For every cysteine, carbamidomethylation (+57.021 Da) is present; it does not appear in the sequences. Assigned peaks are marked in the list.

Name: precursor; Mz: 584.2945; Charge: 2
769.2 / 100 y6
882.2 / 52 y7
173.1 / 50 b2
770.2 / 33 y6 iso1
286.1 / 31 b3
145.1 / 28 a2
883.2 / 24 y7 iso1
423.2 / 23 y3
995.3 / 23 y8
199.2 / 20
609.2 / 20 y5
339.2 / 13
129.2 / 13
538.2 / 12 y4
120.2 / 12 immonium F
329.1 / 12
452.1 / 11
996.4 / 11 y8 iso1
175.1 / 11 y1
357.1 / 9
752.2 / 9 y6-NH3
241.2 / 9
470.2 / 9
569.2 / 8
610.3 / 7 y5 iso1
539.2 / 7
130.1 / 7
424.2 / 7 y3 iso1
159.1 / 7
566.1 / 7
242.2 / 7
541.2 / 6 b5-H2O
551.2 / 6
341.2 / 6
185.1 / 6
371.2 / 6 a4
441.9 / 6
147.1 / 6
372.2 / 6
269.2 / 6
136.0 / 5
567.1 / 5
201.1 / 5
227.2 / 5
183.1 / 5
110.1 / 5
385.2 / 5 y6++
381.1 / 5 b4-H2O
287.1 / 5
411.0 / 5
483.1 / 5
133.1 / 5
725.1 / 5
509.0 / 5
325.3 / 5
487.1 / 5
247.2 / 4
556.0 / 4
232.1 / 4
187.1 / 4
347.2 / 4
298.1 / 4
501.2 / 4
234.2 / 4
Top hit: TALICADTFR
Assignment confidence: firm, 99%
Could also be: n/a
Calculated monoisotopic mass: 1166.5754 Da
Precursor error: -0.8 ppm
Precursor neutral mass: 1166.574 Da
Order not fixed by the main ion series: T1-A2, T8-F9

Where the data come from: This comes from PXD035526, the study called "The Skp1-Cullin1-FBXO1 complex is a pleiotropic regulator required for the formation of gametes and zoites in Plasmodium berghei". The sample was taken from Plasmodium berghei anka. Experimental condition: strain: ANKA; extract: anti-HA co-immunoprecipitation. Fragments were measured at unit resolution, so match them within 0.5 m/z.